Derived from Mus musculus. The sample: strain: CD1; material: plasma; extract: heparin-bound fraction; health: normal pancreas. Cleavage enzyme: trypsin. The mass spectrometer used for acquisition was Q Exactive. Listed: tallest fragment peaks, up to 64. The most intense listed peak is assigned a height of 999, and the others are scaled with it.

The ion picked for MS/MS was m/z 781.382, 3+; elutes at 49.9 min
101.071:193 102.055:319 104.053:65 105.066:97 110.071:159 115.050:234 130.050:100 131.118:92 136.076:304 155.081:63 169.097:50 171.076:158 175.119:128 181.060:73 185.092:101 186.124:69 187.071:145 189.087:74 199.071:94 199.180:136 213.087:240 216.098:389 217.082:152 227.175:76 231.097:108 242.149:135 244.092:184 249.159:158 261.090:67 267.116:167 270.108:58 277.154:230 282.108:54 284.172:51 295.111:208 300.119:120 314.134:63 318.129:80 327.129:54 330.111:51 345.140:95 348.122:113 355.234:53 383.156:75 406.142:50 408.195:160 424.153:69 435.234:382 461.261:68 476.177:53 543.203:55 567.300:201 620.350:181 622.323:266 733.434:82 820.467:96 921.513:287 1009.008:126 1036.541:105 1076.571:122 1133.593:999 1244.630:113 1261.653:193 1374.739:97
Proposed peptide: GGETSEMYLIQPDTSIK[Carbamidomethyl]PYR
Chance of being right: 90%
Molecular formula: C102H160N26O35S; Bond coverage: 13 of 19; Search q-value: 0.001; Observed mass: 2341.124 Da; Stretches of unproven order: S5-L9, P18-Y19
Peak annotations:
101.071  Imm-Q
102.055  Imm-E
104.053  Imm-M
115.050  b2
136.076  Imm-Y
171.076  int TS-H2O
175.119  y1
185.092  int PD-CO
187.071  int GE
189.087  int TS
199.071  int SE-H2O
199.180  int LI-CO
213.087  int PD
216.098  a3
217.082  int SE
227.175  int LI
231.097  int ET
242.149  int IQ
244.092  b3
249.159  int YL-CO
261.090  int EM
267.116  int MY-CO
277.154  int YL
295.111  int MY
300.119  int ETS-H2O
314.134  int PDT
318.129  int ETS
327.129  b4-H2O
330.111  int SEM-H2O
345.140  b4
348.122  int SEM
355.234  int LIQ
406.142  int EMY-H2O
408.195  int MYL
424.153  int EMY
435.234  y3
461.261  y7(2+)
543.203  b6-H2O
567.300  y9(2+)
620.350  y4
622.323  y10-H2O(2+)
733.434  y5
820.467  y6
921.513  y7
1036.541  y8
1133.593  y9
1244.630  y10-NH3
1261.653  y10
1374.739  y11